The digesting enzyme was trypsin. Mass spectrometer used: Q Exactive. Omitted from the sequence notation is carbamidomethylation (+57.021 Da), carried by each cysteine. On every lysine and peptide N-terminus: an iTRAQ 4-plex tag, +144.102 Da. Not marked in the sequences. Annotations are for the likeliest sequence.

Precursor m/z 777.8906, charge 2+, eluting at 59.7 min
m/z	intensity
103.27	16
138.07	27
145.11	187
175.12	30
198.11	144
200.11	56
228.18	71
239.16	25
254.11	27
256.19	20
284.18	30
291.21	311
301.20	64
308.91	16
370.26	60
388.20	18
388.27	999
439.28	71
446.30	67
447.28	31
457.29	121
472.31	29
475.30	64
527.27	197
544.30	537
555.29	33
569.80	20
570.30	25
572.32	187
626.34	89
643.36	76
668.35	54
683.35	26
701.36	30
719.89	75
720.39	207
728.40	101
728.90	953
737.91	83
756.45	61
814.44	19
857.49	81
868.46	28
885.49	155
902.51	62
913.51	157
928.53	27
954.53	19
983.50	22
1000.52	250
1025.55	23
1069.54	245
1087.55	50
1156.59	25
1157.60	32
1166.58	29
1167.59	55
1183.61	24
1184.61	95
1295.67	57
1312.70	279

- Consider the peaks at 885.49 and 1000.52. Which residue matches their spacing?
  Delta = 115.03; match: aspartate (D) (residue mass 115.03).

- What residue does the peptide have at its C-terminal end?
  K (lysine).

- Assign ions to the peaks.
  y1 +K at 291.21; y2 +P at 388.27; b4 at 544.30; b5 +V at 643.36; b6 +L at 756.45; b7 +E at 885.49; b8 +D at 1000.52; y2-H2O at 370.26; y3-H3PO4 at 457.29; y4-H3PO4 at 572.32; y5-H3PO4 at 701.36; y6-H3PO4 at 814.44; y7-H3PO4 at 913.51; y10-H3PO4 at 1156.59; b4-NH3 at 527.27; b5-NH3 at 626.34; b7-NH3 at 868.46; b9-H3PO4 at 1069.54; b10-H3PO4 at 1166.58; a7 at 857.49; prec-H3PO4++ at 728.90; whole tag at 145.11; y10-H3PO4 isotope at 1157.60

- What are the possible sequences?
  RAGDVLEDS(ph)PK
P(correct): 99%
Runners-up: none

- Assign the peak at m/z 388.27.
  m/z 388.27 is labelled y2, which refers to the last 2 residues (PK), charge 1+.

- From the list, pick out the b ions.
  b4, b5, b6, b7 and b8.

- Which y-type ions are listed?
  y1 and y2.

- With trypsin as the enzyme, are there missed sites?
  1, after R1.